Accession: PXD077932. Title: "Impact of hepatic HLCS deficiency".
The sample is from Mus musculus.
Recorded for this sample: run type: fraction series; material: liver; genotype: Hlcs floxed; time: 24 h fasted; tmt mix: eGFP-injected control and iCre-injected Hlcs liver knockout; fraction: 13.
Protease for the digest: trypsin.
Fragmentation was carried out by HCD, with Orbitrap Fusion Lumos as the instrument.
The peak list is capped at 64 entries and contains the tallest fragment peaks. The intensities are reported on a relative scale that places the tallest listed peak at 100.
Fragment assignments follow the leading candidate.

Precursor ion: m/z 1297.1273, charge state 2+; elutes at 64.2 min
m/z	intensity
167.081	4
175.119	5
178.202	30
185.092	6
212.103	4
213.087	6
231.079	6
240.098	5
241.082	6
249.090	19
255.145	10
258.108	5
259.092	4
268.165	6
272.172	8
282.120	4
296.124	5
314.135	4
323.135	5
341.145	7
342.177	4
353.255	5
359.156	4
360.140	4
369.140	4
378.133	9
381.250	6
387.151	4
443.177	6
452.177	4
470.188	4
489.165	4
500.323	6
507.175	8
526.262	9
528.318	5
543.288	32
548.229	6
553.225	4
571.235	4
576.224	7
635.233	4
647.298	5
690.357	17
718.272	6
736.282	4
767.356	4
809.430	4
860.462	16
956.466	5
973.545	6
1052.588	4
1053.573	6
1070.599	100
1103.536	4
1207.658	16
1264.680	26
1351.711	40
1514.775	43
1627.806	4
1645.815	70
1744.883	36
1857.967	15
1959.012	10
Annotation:
ion	m/z
y1	175.119
y2	272.172
y5	543.288
y6	690.357
y8	860.462
y9	973.545
y10	1070.599
y11	1207.658
y12	1264.680
y13	1351.711
y14	1514.775
y15	1645.815
y16	1744.883
y17	1857.967
y18	1959.012
b2	249.090
b3	378.133
b4	507.175
b5	635.233
b6	736.282
y2-17	255.145
y3-17	342.177
y5-17	526.262
y10-18	1052.588
y10-17	1053.573
y15-18	1627.806
b2-64	185.092
b2-18	231.079
b3-64	314.135
b4-64	443.177
b4-18	489.165
b5-64	571.235
b6-18	718.272
int(EQ-18)	240.098
int(EE-18)	241.082
int(EQ)	258.108
int(EE)	259.092
int(PLG)	268.165
int(SGH)	282.120
int(EQT-18)	341.145
int(EQT)	359.156
int(TEE)	360.140
int(EEQ-18)	369.140
int(PLGL)	381.250
int(EEQ)	387.151
int(PLGLF)	528.318
Possible peptides:
1) M[+15.9949]TEEQTLVMYSGHPLGLFPSSPR (99%)
Modifications: oxidation on M1; Chemical formula: C114H177N29O36S2; Theoretical neutral mass: 2592.2352 Da; Precursor mass error: +1.9 ppm; Matched intensity: 85%; From protein: Urocanate hydratase (Uroc1, Q8VC12); Protein positions: 148-170; Organism: Mus musculus; Measured neutral mass: 2592.240 Da